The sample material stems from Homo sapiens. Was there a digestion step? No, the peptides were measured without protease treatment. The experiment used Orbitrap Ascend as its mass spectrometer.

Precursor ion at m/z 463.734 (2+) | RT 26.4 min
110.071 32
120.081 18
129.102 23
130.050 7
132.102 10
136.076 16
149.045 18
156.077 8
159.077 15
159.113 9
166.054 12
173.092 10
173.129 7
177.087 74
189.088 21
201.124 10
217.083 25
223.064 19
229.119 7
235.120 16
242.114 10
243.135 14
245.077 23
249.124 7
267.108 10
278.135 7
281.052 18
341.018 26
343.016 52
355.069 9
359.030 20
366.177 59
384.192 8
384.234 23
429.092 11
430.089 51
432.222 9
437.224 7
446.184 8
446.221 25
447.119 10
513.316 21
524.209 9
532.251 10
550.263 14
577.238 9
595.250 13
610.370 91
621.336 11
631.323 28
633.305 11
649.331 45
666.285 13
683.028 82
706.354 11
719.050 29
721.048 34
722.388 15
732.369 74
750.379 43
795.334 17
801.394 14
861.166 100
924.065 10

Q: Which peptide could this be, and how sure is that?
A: VEHPSVTSA - 98%

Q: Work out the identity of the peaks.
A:
| m/z | ion |
|---|---|
| 732.369 | b_7-H2O |
| 177.087 | y_2 |
| 366.177 | b_3 |
| 649.331 | b_6 |
| 750.379 | b_7 |
| 110.071 | H immonium |
| 631.323 | b_6-H2O |
| 446.221 | y_5-H2O |
| 159.077 | y_2-H2O |
| 722.388 | a_7 |
| 550.263 | b_5 |
| 621.336 | a_6 |
| 201.124 | a_2 |
| 532.251 | b_5-H2O |
| 278.135 | y_3 |
| 229.119 | b_2 |

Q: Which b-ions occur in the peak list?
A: b2, b3, b5, b6 and b7.

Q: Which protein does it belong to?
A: HLA class II histocompatibility antigen, DR beta 3 chain (HLA-DRB3, P79483), residues 204 to 212.

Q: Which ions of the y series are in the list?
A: y2 and y3.

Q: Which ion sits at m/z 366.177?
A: The ion at m/z 366.177 is b_3, corresponding to the first 3 residues (VEH), charge 1+.